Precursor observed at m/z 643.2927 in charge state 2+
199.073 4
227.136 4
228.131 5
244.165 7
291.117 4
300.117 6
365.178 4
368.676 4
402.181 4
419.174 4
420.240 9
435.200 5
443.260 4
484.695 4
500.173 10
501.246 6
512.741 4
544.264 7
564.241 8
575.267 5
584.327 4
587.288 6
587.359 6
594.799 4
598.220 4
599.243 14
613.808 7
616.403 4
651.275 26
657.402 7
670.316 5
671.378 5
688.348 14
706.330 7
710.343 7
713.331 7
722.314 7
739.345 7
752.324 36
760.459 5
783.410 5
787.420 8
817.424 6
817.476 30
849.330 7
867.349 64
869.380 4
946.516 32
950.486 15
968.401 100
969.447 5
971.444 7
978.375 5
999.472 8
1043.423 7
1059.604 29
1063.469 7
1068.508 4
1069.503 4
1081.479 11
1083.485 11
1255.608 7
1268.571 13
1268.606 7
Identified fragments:
ion	m/z
y3	435.200
y4	564.241
y5	651.275
y6	752.324
y7	867.349
y8	968.401
y8^2	484.695
y9	1081.479
y7-H2O	849.330
y9-H2O	1063.469
Candidate sequences:
1) GFLTDTSEEMR [99%]
Chemical formula: C53H84N14O21S
Neutral mass: 1284.571 Da

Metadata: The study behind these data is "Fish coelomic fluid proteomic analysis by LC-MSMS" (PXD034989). The protein sample was treated with trypsin for digestion. Acquisition instrument: timsTOF Pro.